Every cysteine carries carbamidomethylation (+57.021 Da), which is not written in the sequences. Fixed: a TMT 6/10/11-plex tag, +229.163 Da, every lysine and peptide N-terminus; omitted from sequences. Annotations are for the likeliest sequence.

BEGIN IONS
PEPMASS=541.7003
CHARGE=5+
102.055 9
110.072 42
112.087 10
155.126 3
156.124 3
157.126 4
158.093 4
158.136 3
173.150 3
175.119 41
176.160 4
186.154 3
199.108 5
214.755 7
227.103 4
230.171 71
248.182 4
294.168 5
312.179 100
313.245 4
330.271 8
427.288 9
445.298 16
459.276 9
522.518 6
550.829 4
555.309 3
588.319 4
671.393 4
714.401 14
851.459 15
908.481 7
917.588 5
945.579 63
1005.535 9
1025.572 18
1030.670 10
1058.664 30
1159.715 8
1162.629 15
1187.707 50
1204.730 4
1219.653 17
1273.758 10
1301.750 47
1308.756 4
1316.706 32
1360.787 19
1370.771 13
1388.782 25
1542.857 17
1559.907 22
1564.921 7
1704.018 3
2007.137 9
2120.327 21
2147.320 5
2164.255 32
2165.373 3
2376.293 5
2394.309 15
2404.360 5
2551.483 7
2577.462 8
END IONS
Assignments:
| m/z | ion |
|---|---|
| 175.119 | y(1) |
| 312.179 | y(2) |
| 1025.572 | y(7) |
| 1162.629 | y(8) |
| 1219.653 | y(9) |
| 1316.706 | y(10) |
| 459.276 | b(3) |
| 588.319 | b(4) |
| 945.579 | b(5) |
| 1058.664 | b(6) |
| 1187.707 | b(7) |
| 1301.750 | b(8) |
| 1388.782 | b(9) |
| 1542.857 | b(11) |
| 158.093 | y(1)-NH3 |
| 294.168 | y(2)-H2O |
| 1370.771 | b(9)-H2O |
| 2376.293 | b(17)-NH3 |
| 917.588 | a(5) |
| 1030.670 | a(6) |
| 1159.715 | a(7) |
| 1273.758 | a(8) |
| 1360.787 | a(9) |
| 427.288 | int KS-H2O |
| 445.298 | int KS |
| 102.055 | immonium E |
| 110.072 | immonium H |
| 112.087 | immonium R-NH3 |
| 230.171 | intact tag |
Ranking:
* GTAEKLENSPGHGKSPDHR, 99%
Modifications: only the fixed ones
Intensity explained: 73%
Bonds covered: 12 of 18
From protein: Angiomotin-like protein 1 (AMOTL1, Q8IY63)
Protein's organism: Homo sapiens
Measured neutral mass: 2703.465 Da
Order not fixed by the main ion series: G1-A3, G13-D17

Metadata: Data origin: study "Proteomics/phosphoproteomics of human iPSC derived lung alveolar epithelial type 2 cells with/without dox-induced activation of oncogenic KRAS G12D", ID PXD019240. Organism of origin: Homo sapiens. The sample: strain: iPSC line with NKX2-1 GFP and SFTPC tdTomato reporters; material: iPSC-derived alveolar epithelial type 2 cells; genotype: doxycycline-inducible KRAS G12D in AAVS1; extract: whole proteome; tmt mix: doxycycline vs vehicle. Digest: trypsin. Measurements were performed with Q Exactive HF-X as the instrument. Multiply charged fragments may be listed at their singly charged m/z, since the data were charge-deconvoluted.